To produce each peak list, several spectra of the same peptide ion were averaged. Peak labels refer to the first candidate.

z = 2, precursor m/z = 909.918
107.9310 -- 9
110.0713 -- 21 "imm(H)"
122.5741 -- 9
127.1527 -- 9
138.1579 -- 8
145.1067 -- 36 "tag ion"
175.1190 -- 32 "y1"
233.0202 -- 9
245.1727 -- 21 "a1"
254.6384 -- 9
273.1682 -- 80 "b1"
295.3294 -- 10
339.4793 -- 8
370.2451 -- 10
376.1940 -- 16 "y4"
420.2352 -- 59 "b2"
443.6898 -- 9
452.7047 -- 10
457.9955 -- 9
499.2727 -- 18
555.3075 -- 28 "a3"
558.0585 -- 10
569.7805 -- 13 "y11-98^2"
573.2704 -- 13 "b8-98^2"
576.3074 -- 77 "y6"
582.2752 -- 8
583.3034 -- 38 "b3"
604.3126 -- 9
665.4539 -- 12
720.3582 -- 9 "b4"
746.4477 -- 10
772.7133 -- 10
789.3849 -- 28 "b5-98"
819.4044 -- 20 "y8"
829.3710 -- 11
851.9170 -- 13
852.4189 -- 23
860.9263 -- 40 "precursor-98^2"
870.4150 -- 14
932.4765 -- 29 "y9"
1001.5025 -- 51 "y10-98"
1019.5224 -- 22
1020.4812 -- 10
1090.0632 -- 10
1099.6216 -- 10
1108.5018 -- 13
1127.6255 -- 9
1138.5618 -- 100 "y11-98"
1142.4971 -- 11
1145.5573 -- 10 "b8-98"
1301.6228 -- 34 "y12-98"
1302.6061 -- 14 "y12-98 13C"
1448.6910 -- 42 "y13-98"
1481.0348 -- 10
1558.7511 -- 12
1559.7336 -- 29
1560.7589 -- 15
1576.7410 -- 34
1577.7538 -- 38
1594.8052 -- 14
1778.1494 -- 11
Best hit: [+144.1021]-QFYHS[+79.9663]IQDLSGGSR [99%]
Mods: an iTRAQ 4-plex tag on the N-terminus and phosphorylation on S5
Formula: C73[13C]3H116N22[15N]O27P
Calculated mass: 1817.8220 Da
Share of listed intensity explained: 62%
Bond coverage: 9 of 13
From protein: Serine/threonine-protein kinase A-Raf (Araf, P04627)
Residues: 153-166
Order not fixed by the main ion series: Q7-D8, L9-S10, G11-S13

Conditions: Sample from Mus musculus. Fragmented by HCD.